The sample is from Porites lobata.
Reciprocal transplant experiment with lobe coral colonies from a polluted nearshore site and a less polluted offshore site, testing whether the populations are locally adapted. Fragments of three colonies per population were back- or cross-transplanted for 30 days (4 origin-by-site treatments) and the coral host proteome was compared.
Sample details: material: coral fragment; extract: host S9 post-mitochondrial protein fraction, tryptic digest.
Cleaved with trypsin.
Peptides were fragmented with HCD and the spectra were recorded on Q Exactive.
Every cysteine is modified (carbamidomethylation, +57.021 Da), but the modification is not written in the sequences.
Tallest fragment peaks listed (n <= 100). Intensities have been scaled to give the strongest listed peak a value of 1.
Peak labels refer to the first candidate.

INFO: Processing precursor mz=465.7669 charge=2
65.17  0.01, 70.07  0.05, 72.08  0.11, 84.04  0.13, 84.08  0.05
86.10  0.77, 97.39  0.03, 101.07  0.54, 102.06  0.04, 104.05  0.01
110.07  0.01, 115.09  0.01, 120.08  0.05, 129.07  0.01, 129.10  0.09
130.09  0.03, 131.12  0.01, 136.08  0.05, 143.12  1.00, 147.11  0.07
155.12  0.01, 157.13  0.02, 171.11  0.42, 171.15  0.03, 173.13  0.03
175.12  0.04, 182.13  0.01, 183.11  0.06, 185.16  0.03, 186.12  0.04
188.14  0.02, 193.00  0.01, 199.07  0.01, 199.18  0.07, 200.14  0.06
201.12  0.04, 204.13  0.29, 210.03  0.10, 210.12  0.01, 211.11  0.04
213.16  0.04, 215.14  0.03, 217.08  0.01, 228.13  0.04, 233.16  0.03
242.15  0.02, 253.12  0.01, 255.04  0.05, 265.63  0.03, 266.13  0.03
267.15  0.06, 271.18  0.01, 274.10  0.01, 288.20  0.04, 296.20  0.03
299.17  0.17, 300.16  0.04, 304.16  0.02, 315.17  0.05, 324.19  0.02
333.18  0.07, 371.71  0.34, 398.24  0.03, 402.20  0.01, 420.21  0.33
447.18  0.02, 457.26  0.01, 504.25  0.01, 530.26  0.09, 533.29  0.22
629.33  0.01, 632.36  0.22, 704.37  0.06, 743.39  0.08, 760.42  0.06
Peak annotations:
- Imm-V, 72.08
- Imm-E-H2O, 84.04
- Imm-K-NH3, 84.08
- Imm-L/I, 86.10
- Imm-Q, 101.07
- Imm-E, 102.06
- y1-H2O, 129.10
- y1-NH3, 130.09
- a2, 143.12
- y1, 147.11
- b2, 171.11
- internal-IS-CO, 173.13
- internal-IS-H2O, 183.11
- internal-VI-CO, 185.16
- y2-H2O, 186.12
- internal-SE-H2O, 199.07
- internal-QV-CO, 200.14
- internal-IS, 201.12
- y2, 204.13
- internal-VI, 213.16
- internal-SE, 217.08
- internal-QV, 228.13
- internal-LQ, 242.15
- y5++, 267.15
- a3, 271.18
- internal-SEG, 274.10
- b3, 299.17
- y3-H2O, 315.17
- y3, 333.18
- y7-H2O++, 371.71
- b4, 398.24
- y4-H2O, 402.20
- y4, 420.21
- y5, 533.29
- y6, 632.36
- y7-NH3, 743.39
- y7, 760.42
Best candidate: GLQVISEGK
Match confidence: confident
Modifications: none; Backbone bonds with an ion: 7 of 8; Taxon: Porites lobata; Order not fixed by the main ion series: G1-L2